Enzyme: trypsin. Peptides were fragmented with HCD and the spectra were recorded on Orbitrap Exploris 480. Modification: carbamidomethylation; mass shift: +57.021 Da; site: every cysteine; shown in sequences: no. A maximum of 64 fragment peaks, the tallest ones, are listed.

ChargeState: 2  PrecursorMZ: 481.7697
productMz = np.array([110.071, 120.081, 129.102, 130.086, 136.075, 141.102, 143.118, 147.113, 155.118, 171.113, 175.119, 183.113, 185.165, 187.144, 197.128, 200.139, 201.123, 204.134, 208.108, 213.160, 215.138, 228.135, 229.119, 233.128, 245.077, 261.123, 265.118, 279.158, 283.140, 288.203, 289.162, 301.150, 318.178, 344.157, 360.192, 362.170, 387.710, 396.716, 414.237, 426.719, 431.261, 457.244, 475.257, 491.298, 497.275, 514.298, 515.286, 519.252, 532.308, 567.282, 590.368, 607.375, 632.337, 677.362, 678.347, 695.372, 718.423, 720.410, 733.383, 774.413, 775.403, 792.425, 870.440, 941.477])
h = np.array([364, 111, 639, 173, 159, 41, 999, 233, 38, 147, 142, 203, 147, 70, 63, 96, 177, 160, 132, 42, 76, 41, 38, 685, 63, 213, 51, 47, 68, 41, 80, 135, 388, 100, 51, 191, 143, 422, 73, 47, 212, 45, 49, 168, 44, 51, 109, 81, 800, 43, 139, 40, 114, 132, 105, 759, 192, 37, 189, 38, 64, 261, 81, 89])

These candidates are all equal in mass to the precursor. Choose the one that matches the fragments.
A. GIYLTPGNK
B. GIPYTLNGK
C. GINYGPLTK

GIPYTLNGK, candidate B. How many b and y ions does each candidate match? 5 for A, 9 for B and 4 for C.

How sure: 99%
Labelled peaks:
y1-H2O: 129.102
y1-NH3: 130.086
imm(Y): 136.075
a2: 143.118
y1: 147.113
b2: 171.113
internal TL-CO: 187.144
internal TL-H2O: 197.128
internal LN-CO: 200.139
y2: 204.134
internal TL: 215.138
internal LN: 228.135
internal PY-CO: 233.128
internal PY: 261.123
internal YT: 265.118
y3-NH3: 301.150
y3: 318.178
internal PYT-H2O: 344.157
internal PYT: 362.170
y7-H2O++: 387.710
y7++: 396.716
y4-NH3: 414.237
y4: 431.261
internal IPYT: 475.257
y5-H2O: 514.298
y5-NH3: 515.286
y5: 532.308
y6-H2O: 677.362
y6-NH3: 678.347
y6: 695.372
y7-H2O: 774.413
y7-NH3: 775.403
y7: 792.425